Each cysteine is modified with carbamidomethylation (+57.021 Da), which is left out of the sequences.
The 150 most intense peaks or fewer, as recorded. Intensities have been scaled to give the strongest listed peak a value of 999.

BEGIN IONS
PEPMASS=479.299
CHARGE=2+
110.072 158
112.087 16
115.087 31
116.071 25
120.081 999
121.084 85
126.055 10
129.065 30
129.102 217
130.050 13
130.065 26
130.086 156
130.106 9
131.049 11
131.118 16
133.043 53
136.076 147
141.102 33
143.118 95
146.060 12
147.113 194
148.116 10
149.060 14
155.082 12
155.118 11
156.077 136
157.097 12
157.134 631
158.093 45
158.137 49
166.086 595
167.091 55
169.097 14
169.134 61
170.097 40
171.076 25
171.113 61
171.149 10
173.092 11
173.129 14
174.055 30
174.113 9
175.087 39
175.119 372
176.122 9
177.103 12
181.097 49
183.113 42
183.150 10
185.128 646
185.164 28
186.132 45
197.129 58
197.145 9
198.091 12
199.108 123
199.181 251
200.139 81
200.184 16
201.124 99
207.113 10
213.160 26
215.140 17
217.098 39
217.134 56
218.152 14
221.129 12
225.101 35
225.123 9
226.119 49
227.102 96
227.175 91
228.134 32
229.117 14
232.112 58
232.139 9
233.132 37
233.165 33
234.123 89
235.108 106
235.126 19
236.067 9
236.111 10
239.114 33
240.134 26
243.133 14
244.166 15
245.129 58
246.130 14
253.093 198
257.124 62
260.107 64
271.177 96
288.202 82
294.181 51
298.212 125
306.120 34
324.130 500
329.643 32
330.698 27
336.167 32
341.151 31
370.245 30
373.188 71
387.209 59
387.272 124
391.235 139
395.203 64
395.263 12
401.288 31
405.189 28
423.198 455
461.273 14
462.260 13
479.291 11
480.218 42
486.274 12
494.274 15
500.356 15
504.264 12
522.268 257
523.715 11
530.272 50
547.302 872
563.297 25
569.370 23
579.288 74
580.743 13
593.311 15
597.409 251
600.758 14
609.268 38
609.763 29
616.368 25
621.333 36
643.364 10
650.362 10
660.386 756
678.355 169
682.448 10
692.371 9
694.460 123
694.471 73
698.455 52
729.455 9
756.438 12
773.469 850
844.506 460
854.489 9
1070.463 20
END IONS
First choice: LALLCVLR
Probability: 99%
Chemical formula: C43H80N12O10S; Calculated mass: 956.5841 Da; Backbone bonds with an ion: 7 of 7; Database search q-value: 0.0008; Order taken from the database: none
Annotation: {"112.087": "Imm-R-NH3", "133.043": "Imm-C(cam)", "157.134": "a2", "158.093": "y1-NH3", "158.137": "a2 iso1", "175.119": "y1", "176.122": "y1 iso1", "185.128": "b2", "186.132": "b2 iso1", "271.177": "y2-NH3", "288.202": "y2", "298.212": "b3", "330.698": "y5++", "370.245": "y3-NH3", "373.188": "int. LCV", "387.209": "int. LLC", "387.272": "y3", "486.274": "int. LLCV", "530.272": "y4-NH3", "547.302": "y4", "643.364": "y5-NH3", "660.386": "y5", "756.438": "y6-NH3", "773.469": "y6", "844.506": "y7"}

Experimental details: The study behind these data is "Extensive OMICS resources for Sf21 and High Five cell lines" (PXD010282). Organisms in this study: Spodoptera frugiperda and Trichoplusia ni. Recorded for this sample: strain: Sf21; material: cells; extract: tryptic peptides, high pH reversed-phase prefractionated; method: MaxQuant Andromeda peak list, HCD FTMS. Proteins were digested with trypsin. Fragment m/z values are singly charged equivalents where a charge could be assigned, and as recorded otherwise.